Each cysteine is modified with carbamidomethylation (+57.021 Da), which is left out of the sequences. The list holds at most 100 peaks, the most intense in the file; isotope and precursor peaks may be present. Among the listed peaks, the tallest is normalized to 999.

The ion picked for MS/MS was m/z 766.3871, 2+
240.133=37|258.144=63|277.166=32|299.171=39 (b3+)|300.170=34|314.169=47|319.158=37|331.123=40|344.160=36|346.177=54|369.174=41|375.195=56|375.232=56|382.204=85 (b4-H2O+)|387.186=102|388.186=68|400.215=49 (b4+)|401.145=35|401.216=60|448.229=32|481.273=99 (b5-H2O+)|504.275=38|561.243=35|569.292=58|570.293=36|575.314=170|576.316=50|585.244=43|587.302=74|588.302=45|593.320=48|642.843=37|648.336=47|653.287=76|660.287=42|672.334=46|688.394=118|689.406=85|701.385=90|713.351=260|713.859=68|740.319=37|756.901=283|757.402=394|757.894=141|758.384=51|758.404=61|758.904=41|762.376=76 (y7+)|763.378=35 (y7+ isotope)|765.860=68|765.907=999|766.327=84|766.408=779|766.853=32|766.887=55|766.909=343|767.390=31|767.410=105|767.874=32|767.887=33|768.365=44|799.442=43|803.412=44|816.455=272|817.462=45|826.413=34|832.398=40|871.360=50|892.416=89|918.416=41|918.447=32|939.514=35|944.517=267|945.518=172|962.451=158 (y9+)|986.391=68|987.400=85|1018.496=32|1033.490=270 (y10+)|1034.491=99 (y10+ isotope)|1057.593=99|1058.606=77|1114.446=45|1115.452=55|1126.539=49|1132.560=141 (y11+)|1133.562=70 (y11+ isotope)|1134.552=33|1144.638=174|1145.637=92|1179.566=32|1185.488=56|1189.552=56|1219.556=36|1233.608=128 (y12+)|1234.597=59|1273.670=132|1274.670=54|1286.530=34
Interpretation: NALTVAAEDSGVQTR (90%)
Calculated mass: 1530.7638 Da
Mass error: -2.7 ppm
Explained intensity: 13%
Bond coverage: 5 of 14
Protein match: Supervillin (Svil, Q8K4L3)
Residues: 911-925
Organism: Mus musculus
Likely co-fragmented peptide: EKESLQQLAEVTR, 2+, precursor 765.91. Ions: b2+ 258.144, y3+ 375.232, b3+ 387.186, y4+ 504.275, y5+ 575.314, b5+ 587.302, y6+ 688.394, y7+ 816.455, y8+ 944.517, y9+ 1057.593, y10+ 1144.638, y11+ 1273.670

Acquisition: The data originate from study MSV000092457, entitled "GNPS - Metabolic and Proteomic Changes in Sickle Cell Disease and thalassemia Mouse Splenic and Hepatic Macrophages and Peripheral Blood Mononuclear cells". Organism(s): Mus musculus. Recorded for this sample: material: spleen macrophages; health: beta-thalassemia; genotype: Hbbth3/+ (heterozygous beta1/beta2 globin deletion). Digest: trypsin. Instrument of acquisition: timsTOF Pro 2.